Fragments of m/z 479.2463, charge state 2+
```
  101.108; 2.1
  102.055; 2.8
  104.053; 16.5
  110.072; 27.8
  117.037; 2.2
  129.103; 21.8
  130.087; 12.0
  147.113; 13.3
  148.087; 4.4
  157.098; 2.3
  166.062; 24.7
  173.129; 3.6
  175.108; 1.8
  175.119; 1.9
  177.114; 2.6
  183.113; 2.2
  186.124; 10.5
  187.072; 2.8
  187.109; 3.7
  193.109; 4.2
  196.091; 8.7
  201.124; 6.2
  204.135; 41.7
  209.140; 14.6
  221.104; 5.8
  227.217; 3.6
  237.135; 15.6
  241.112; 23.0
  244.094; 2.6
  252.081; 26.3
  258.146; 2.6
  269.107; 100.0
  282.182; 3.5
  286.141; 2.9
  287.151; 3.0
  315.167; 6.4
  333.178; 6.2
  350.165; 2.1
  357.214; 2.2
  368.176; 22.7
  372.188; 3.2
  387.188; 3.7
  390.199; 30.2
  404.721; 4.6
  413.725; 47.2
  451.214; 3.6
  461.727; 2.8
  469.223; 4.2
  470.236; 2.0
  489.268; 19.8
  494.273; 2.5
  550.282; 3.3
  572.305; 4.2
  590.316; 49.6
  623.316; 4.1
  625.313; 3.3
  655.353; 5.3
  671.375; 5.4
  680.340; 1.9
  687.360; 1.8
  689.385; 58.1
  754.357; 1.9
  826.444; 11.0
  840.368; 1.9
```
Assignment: MHVTVGEGK (99%)
Elemental formula: C40H68N12O13S | Share of listed intensity explained: 85% | From protein: Protein kinase C (prkcaa, A0A8M9PM31) | Location: 171-179 | Species: Danio rerio | Neutral mass: 956.478 Da
Explained peaks:
```
  101.108; 2.1 imm. K
  102.055; 2.8 imm. E
  104.053; 16.5 imm. M
  110.072; 27.8 imm. H
  117.037; 2.2 ?
  129.103; 21.8 y1-H2O+
  130.087; 12.0 y1-NH3+
  147.113; 13.3 y1+
  148.087; 4.4 ?
  157.098; 2.3 internal VG
  166.062; 24.7 ?
  173.129; 3.6 internal VT-CO
  175.108; 1.8 ?
  175.119; 1.9 ?
  177.114; 2.6 ?
  183.113; 2.2 internal VT-H2O
  186.124; 10.5 y2-H2O+
  187.072; 2.8 internal GE
  187.109; 3.7 y2-NH3+
  193.109; 4.2 ?
  196.091; 8.7 ?
  201.124; 6.2 internal VT
  204.135; 41.7 y2+
  209.140; 14.6 internal HV-CO
  221.104; 5.8 ?
  227.217; 3.6 ?
  237.135; 15.6 internal HV
  241.112; 23.0 a2+
  244.094; 2.6 internal GEG
  252.081; 26.3 ?
  258.146; 2.6 internal TVG
  269.107; 100.0 b2+
  282.182; 3.5 ?
  286.141; 2.9 internal VGE
  287.151; 3.0 y6-NH3++
  315.167; 6.4 y3-H2O+
  333.178; 6.2 y3+
  350.165; 2.1 b3-H2O+
  357.214; 2.2 internal VTVG
  368.176; 22.7 b3+
  372.188; 3.2 y4-H2O+
  387.188; 3.7 internal TVGE
  390.199; 30.2 y4+
  404.721; 4.6 y8-H2O++
  413.725; 47.2 y8++
  451.214; 3.6 b4-H2O+
  461.727; 2.8 ?
  469.223; 4.2 b4+
  470.236; 2.0 p-H2O++
  489.268; 19.8 y5+
  494.273; 2.5 ?
  550.282; 3.3 b5-H2O+
  572.305; 4.2 y6-H2O+
  590.316; 49.6 y6+
  623.316; 4.1 ?
  625.313; 3.3 b6+
  655.353; 5.3 ?
  671.375; 5.4 y7-H2O+
  680.340; 1.9 ?
  687.360; 1.8 ?
  689.385; 58.1 y7+
  754.357; 1.9 b7+
  826.444; 11.0 y8+
  840.368; 1.9 ?
```

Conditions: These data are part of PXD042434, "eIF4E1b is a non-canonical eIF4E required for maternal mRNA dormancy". In terms of species, the sample is from Danio rerio. Protease for the digest: trypsin. Precursors were fragmented using HCD.